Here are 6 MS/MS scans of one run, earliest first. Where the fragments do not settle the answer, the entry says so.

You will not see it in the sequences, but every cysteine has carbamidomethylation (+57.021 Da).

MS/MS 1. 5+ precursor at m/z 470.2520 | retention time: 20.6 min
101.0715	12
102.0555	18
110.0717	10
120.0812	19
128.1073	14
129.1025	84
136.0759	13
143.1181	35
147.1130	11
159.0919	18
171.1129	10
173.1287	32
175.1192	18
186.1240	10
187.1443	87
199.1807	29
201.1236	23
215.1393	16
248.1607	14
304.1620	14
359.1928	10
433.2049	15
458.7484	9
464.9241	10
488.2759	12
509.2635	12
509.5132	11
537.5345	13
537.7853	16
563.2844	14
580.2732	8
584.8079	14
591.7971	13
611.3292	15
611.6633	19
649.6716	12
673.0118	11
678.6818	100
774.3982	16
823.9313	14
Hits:
  VTISDGKVADEEKPKKSSLCR (prob. 90%)
Error: +1.0 ppm
Protein's organism: Homo sapiens
Labelled peaks:
- 102.0555: imm(E)
- 173.1287: a2
- 175.1192: y1
- 201.1236: b2
- 488.2759: y8 2+
- 611.3292: y16 3+
- 611.6633: y16 3+ isotope
- 649.6716: y17 3+
- 678.6818: y18 3+
- 774.3982: y13 2+
- 823.9313: y14 2+

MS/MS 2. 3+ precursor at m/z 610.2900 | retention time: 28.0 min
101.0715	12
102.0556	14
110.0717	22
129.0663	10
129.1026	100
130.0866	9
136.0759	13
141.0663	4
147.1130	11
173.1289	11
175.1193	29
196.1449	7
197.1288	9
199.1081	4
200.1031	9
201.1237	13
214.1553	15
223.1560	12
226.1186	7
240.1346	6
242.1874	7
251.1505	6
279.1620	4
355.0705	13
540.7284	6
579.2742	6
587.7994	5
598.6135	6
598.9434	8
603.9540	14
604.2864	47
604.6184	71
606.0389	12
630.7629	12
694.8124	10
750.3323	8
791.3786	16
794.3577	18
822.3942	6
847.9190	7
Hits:
  QLAQKYN(+0.98)CDKMICR (prob. 90%)
Error: +2.8 ppm
Protein's organism: Homo sapiens
Labelled peaks:
- 101.0715: a1
- 136.0759: imm(Y)
- 175.1193: y1
- 200.1031: internal-AQ
- 214.1553: a2
- 579.2742: y4
- 604.2864: p-H2O 3+
- 604.6184: p-NH3 3+
- 630.7629: y9 2+
- 694.8124: y10 2+
- 750.3323: y11-NH3 2+
- 794.3577: y12 2+
- 822.3942: y6

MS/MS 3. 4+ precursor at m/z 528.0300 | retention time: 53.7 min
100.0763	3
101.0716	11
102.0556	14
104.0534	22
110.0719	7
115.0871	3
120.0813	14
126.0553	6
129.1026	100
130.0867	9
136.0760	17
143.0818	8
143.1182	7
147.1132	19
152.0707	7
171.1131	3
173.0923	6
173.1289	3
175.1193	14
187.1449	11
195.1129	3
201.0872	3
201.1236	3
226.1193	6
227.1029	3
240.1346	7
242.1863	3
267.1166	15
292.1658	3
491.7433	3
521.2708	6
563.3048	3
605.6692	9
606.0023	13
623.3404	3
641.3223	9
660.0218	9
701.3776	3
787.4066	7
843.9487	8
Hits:
  MYKLGDGVDKDEAKAEVLK (prob. 90%)
Error: +4.0 ppm
Protein's organism: Homo sapiens
Labelled peaks:
- 102.0556: imm(E)
- 104.0534: imm(M)
- 129.1026: y1-H2O
- 130.0867: y1-NH3
- 136.0760: imm(Y)
- 147.1132: y1
- 242.1863: y2-H2O
- 267.1166: a2
- 605.6692: y17 3+
- 606.0023: y17 3+ isotope
- 623.3404: y11 2+
- 660.0218: y18 3+
- 701.3776: y13 2+
- 787.4066: y15 2+
- 843.9487: y16 2+

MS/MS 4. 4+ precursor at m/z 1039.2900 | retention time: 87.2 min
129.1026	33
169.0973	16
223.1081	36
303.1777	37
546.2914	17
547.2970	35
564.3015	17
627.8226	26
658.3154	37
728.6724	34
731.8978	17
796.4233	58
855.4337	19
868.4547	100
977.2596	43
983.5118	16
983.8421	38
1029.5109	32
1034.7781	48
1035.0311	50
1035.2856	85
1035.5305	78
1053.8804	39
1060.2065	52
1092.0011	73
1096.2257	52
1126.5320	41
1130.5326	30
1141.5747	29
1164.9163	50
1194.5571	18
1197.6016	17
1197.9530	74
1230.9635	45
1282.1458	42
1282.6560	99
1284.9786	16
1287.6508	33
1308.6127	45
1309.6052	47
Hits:
  SYTLVVAKDGGDKKEPTQAVVEEQVLDKEEPLPEEQR (prob. 90%)
Error: +5.8 ppm
Protein's organism: Homo sapiens
Labelled peaks:
- 223.1081: a2
- 303.1777: y2
- 546.2914: b11 2+
- 564.3015: b5
- 627.8226: y10 2+
- 658.3154: y5
- 731.8978: b14 2+
- 796.4233: b15 2+
- 855.4337: y14 2+
- 868.4547: y7
- 983.5118: y25 3+
- 983.8421: y25 3+ isotope
- 1034.7781: p-H2O 4+
- 1035.0311: p-NH3 4+
- 1035.2856: p-NH3 4+ isotope
- 1035.5305: p-NH3 4+ 2nd isotope
- 1096.2257: b30 3+
- 1126.5320: y9
- 1197.6016: y32 3+
- 1282.1458: y22 2+
- 1282.6560: y22 2+ isotope

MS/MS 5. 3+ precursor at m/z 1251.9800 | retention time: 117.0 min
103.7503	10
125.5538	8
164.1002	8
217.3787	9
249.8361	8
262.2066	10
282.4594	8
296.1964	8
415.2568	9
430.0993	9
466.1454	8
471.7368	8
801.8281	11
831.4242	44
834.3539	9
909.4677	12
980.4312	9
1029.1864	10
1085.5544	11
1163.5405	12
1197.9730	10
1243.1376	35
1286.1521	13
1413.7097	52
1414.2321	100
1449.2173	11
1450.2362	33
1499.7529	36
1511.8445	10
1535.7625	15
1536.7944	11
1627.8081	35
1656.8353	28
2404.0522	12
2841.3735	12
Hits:
  VTLEGPSATAPASSPGLAKPQMPPGPCSPGPLAQLQSR picked at isotope +1 (prob. 55%)
  VTLEGPSATAPASSPGLAKPQ(+0.98)MPPGPCSPGPLAQLQSR (prob. 5%)
Labelled peaks, taking the likeliest candidate:
- 296.1964: b3-H2O
- 831.4242: y16 2+
- 909.4677: b10-H2O
- 1286.1521: y25 2+
- 1413.7097: y28 2+
- 1449.2173: y29 2+
- 1499.7529: y30 2+
- 1536.7944: b17
- 2841.3735: b30

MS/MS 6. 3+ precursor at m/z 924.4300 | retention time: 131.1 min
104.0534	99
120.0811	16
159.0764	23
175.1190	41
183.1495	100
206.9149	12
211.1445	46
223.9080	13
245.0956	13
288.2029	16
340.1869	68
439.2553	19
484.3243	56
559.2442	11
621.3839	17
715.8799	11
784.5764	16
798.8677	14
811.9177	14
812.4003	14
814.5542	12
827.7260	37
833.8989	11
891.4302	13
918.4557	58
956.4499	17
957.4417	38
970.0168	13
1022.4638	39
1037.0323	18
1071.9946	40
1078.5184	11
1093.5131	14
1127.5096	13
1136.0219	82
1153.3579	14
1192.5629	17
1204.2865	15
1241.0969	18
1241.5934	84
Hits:
  SAMPIEVMMNETAQQNMENHPVIR picked at isotope +1 (prob. 60%)
  SAMPIEVMMN(+0.98)ETAQQNMENHPVIR (prob. 10%)
  SAMPIEVMMNETAQQNMEN(+0.98)HPVIR (prob. 10%)
  SAMPIEVMMNETAQQN(+0.98)MENHPVIR (prob. 5%)
Protein's organism: Homo sapiens
Labelled peaks, taking the likeliest candidate:
- 104.0534: imm(M)
- 159.0764: b2
- 175.1190: y1
- 288.2029: y2
- 340.1869: internal-PIE
- 439.2553: internal-PIEV
- 484.3243: y4
- 621.3839: y5
- 827.7260: y21 3+
- 833.8989: y14 2+
- 956.4499: y16 2+
- 1127.5096: y19-NH3 2+
- 1136.0219: y19 2+
- 1192.5629: y20 2+
- 1241.0969: y21 2+
- 1241.5934: y21 2+ isotope

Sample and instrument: This sample is of Homo sapiens origin. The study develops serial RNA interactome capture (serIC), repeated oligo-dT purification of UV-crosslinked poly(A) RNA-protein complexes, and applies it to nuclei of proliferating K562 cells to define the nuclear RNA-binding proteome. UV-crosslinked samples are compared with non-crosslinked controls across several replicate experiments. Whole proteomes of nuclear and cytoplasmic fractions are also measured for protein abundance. Recorded for this sample: strain: K562; material: cytoplasmic fraction; extract: total protein; method: nanoLC-MS/MS Q Exactive Plus, data-dependent. Enzymatic digestion was performed using trypsin. The peptide ions were fragmented by HCD.